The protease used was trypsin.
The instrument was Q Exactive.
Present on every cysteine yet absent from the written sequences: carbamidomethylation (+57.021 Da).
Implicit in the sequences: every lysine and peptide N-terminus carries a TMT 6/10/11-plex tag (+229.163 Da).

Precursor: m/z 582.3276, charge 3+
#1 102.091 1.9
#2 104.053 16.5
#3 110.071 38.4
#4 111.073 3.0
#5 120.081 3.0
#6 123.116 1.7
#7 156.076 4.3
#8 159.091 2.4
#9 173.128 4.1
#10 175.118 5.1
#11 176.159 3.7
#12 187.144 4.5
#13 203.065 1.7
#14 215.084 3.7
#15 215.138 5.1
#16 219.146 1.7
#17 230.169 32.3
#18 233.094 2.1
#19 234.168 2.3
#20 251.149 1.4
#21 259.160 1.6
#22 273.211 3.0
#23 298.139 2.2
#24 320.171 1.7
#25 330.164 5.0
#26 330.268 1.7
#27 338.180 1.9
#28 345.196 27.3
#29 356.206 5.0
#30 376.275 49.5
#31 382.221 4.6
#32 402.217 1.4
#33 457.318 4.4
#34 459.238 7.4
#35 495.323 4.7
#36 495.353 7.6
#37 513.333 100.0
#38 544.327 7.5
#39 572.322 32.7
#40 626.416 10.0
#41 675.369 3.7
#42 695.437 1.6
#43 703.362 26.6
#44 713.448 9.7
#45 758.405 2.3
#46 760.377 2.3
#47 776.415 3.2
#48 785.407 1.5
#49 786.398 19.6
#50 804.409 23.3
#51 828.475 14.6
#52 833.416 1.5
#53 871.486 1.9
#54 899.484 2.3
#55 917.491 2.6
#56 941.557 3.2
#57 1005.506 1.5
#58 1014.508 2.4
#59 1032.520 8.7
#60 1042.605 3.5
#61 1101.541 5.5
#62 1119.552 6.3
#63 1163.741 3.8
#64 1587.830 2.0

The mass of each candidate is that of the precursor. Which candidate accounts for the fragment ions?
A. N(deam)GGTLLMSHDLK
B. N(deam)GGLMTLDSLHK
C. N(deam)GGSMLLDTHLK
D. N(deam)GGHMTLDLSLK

N(deam)GGLMTLDSLHK, labeled B.

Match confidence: near certain
Ions assigned: 513.333 is y2 | 376.275 is y1 | 110.071 is imm H | 572.322 is b4 | 230.169 is tag ion | 345.196 is b1 | 703.362 is b5 | 804.409 is b6 | 786.398 is b6-H2O | 104.053 is imm M | 828.475 is y5 | 626.416 is y3 | 713.448 is y4 | 1032.520 is b8 | 544.327 is a4 | 459.238 is b3 | 1119.552 is b9 | 1101.541 is b9-H2O | 215.138 is int TL | 330.164 is int TLD | 495.323 is y2-H2O | 187.144 is int TL-CO | 215.084 is int MT-H2O | 675.369 is a5 | 1042.605 is y7 | 941.557 is y6 | 776.415 is a6 | 111.073 is imm H iso1 | 917.491 is b7 | 1014.508 is b8-H2O | 899.484 is b7-H2O | 233.094 is int MT | 338.180 is int SLH | 203.065 is int DS | 320.171 is int SLH-H2O | 695.437 is y4-H2O | 402.217 is b2 | 251.149 is int LH